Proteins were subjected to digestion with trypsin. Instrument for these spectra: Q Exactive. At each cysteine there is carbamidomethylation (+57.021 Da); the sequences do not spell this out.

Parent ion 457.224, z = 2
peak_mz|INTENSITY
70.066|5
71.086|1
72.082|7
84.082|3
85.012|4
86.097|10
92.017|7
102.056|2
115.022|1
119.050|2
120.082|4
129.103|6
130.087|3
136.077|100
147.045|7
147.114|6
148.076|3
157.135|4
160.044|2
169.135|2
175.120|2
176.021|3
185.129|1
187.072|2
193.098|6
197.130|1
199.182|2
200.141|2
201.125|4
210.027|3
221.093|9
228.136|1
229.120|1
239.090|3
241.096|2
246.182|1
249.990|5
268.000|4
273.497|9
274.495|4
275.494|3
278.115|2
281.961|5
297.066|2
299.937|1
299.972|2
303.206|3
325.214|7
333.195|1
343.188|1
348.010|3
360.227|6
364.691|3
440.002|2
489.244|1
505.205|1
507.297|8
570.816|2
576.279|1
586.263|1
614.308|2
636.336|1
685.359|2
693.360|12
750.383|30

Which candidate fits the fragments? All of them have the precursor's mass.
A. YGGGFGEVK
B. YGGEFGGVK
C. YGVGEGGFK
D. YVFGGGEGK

It is B, YGGEFGGVK. Matched b and y ions per candidate: 7 for A, 10 for B, 4 for C and 2 for D.

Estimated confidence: 99%
Fragment assignments: {"imm(V)": 72.082, "imm(K-NH3)": 84.082, "imm(E)": 102.056, "imm(F)": 120.082, "y1-H2O": 129.103, "y1-NH3": 130.087, "imm(Y)": 136.077, "y1": 147.114, "internal GE": 187.072, "a2": 193.098, "b2": 221.093, "y2": 246.182, "b3": 278.115, "y3": 303.206, "y4": 360.227, "y5": 507.297, "y6": 636.336, "y7": 693.360, "y8": 750.383}